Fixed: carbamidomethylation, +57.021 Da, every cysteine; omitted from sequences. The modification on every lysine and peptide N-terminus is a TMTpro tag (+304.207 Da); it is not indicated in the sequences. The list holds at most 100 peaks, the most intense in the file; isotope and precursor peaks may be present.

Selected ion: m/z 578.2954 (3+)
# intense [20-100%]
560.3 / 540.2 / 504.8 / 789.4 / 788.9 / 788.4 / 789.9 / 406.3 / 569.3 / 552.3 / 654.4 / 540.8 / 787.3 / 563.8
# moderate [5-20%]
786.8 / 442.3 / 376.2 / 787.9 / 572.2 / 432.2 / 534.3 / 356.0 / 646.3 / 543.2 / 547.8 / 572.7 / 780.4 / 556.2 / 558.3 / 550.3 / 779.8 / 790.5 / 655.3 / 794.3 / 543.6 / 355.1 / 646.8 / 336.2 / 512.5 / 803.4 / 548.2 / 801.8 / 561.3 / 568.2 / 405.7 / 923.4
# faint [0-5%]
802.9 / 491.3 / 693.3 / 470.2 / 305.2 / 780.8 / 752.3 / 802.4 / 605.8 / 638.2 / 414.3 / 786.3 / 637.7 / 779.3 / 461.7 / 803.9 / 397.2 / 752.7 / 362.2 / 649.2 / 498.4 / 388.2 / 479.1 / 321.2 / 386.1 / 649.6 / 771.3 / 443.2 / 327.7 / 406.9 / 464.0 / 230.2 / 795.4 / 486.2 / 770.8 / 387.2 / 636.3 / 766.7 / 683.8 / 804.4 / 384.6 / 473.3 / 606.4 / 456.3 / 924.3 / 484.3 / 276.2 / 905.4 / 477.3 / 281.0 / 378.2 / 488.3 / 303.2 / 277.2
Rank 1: HPDRETGISCTR
Conf.: 0.99
Formula: C64[13C]7H118N22[15N]2O24S
Monoisotopic mass: 1731.8647 Da
Error: -0.2 ppm
Backbone bonds with an ion: 7 of 11
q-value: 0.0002
From protein: Rhomboid family serine protease (KY5_4090, A0A291QC11)
Location: 23-34
Precursor neutral mass: 1731.864 Da
Order taken from the database: P2-D3, G7-C10
Labelled peaks: 276.2 -> y2 | 442.3 -> b1 | 443.2 -> b1 iso1 | 540.2 -> y9^2 | 572.2 -> precursor-18^3 | 646.3 -> y11^2 | 654.4 -> b3 | 655.3 -> b3 iso1 | 693.3 -> y6 | 780.4 -> b11^2 | 794.3 -> y7 | 795.4 -> y7 iso1 | 923.4 -> y8 | 924.3 -> y8 iso1

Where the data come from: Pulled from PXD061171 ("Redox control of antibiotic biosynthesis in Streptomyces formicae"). The biological source of the sample is Streptomyces formicae. Sample conditions: material: whole-cell biomass; medium: SFM agar; time: 5 days growth. Proteins were cut into peptides with trypsin. Acquired on Orbitrap Eclipse with CID. Low-resolution MS/MS; allow 0.5 m/z on fragment masses.